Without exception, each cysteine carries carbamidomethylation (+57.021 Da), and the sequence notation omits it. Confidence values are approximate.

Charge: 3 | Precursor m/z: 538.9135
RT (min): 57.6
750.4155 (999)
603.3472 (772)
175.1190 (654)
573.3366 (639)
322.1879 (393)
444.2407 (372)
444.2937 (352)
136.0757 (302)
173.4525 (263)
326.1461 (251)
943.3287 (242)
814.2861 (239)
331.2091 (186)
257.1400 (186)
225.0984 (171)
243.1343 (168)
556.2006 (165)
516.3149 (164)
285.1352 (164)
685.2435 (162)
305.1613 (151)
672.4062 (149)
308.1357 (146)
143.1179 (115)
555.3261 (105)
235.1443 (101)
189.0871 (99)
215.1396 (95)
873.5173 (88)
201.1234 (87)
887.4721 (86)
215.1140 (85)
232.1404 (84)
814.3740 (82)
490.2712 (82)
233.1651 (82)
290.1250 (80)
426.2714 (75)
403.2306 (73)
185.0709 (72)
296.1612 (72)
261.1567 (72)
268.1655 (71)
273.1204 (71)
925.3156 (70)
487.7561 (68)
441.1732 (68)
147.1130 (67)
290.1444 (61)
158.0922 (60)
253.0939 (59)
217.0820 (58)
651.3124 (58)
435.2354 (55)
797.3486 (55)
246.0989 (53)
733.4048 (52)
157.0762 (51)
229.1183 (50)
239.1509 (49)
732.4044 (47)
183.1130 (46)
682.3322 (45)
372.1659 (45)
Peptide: DTSHDEEEVEIVRG - confident
PTMs: none
Elemental formula: C65H103N19O29
Monoisotopic mass: 1613.7169 Da
Error: +1.1 ppm
Matched intensity: 30%
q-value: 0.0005
Protein match: Cell division protein SepF (HMPREF0397_0089, D5RA54)
Residues: 85-98
Observed mass: 1613.719 Da
Order not fixed by the main ion series: D1-T2, S3-H4, R13-G14
Ions assigned: 189.0871 [a2], 215.1140 [y2-NH3], 217.0820 [b2], 232.1404 [y2], 308.1357 [int. TSH-H2O], 326.1461 [int. TSH], 331.2091 [y3], 441.1732 [b4], 444.2937 [y4], 555.3261 [y5-H2O], 556.2006 [b5], 573.3366 [y5], 672.4062 [y6], 685.2435 [b6], 814.2861 [b7], 925.3156 [b8-H2O], 943.3287 [b8]

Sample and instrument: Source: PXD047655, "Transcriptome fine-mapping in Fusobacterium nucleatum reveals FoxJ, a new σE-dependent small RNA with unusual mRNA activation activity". Origin (species): Fusobacterium nucleatum subsp. nucleatum ATCC 23726. The digest was prepared with trypsin. Note that the data were acquired on Orbitrap Fusion with HCD fragmentation.